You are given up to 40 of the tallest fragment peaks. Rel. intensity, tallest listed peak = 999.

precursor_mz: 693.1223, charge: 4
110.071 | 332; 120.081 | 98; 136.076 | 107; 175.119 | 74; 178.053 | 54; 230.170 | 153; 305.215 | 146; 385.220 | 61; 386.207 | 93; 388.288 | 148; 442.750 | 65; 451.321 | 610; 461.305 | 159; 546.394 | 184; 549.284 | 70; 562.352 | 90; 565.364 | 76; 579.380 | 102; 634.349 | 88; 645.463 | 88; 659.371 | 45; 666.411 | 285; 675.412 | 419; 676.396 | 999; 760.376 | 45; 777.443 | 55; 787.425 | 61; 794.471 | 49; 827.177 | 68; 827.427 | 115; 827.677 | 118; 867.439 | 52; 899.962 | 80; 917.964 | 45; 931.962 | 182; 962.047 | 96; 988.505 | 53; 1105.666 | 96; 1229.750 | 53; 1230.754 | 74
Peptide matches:
* IK(+304.21)VC(+57.02)EM(+15.99)LLHEC(+57.02)ELQSQK(+304.21) [high]
Modifications: a TMTpro tag on K2, carbamidomethylation on C4, oxidation on M6, carbamidomethylation on C11 and a TMTpro tag on K17 | Molecular formula: C106[13C]14H203N27[15N]4O36S3 | Calculated mass: 2768.4520 Da | Matched intensity: 40% | Cleavages seen: 9 of 16 | Protein match: SEC14-like protein 4 (Sec14l4, Q8R0F9) | Protein's organism: Mus musculus | Observed mass: 2768.460 Da
Fragment assignments: 110.07 = imm. H; 305.22 = whole tag; 451.32 = y1+; 546.39 = b2+; 562.35 = y2-NH3+; 579.38 = y2+; 645.46 = b3+; 666.41 = y3+; 777.44 = y4-NH3+; 787.43 = b10++; 794.47 = y4+; 867.44 = b11++; 931.96 = b12++; 988.51 = b13++

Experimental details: The study covers Acyrthosiphon pisum and Mus musculus. Sample conditions: material: tissue membrane protein fraction (pooled TMT mix of six tissues); tmt channels: kidney, heart, brain, liver, brown adipose tissue, white adipose tissue (2 replicates each), tissue mixture; extract: SDC-ACE enriched de-palmitoylated peptides; method: TMTpro labelling, high pH RP fractionation, Orbitrap Exploris 480, HCD; fraction: high pH fraction 04. Enzyme: trypsin. The fragments were produced by HCD.